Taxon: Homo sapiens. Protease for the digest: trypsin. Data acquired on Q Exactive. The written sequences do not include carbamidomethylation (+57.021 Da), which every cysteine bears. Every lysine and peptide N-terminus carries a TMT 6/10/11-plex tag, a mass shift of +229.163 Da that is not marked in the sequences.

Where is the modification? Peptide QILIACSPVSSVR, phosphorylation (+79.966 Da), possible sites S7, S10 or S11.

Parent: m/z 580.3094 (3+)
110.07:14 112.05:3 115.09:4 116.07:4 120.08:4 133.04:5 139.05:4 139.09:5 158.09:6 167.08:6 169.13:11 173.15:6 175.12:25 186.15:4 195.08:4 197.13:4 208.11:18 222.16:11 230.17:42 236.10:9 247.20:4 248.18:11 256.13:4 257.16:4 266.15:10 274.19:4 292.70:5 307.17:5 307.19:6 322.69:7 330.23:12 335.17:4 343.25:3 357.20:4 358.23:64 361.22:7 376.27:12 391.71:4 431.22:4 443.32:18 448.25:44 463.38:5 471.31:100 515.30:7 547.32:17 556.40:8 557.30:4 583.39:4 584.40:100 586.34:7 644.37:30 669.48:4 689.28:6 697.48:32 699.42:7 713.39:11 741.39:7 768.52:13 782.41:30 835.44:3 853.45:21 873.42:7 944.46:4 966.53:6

The ion evidence from y4 at 448.25, y5 at 547.32 and y6 at 644.37 matches a modified S7 and not a modification on S10. The site that agrees with y4 at 448.25, y5 at 547.32 and y6 at 644.37 is S7 and not S11. Localized to S7: QILIACS(+79.97)PVSSVR.

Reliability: secure
Marked peaks: 133.04 -> imm(C(cam)), 158.09 -> y1-NH3, 169.13 -> int. PV-CO, 175.12 -> y1, 197.13 -> int. PV, 230.17 -> intact tag, 257.16 -> y2-NH3, 274.19 -> y2, 322.69 -> y6++, 330.23 -> a1, 357.20 -> y7-H3PO4++, 358.23 -> b1, 361.22 -> y3, 431.22 -> y4-NH3, 443.32 -> a2, 448.25 -> y4, 471.31 -> b2, 547.32 -> y5, 556.40 -> a3, 584.40 -> b3, 644.37 -> y6, 669.48 -> a4, 697.48 -> b4, 713.39 -> y7-H3PO4, 768.52 -> b5, 873.42 -> y8-H3PO4, 944.46 -> y9-H3PO4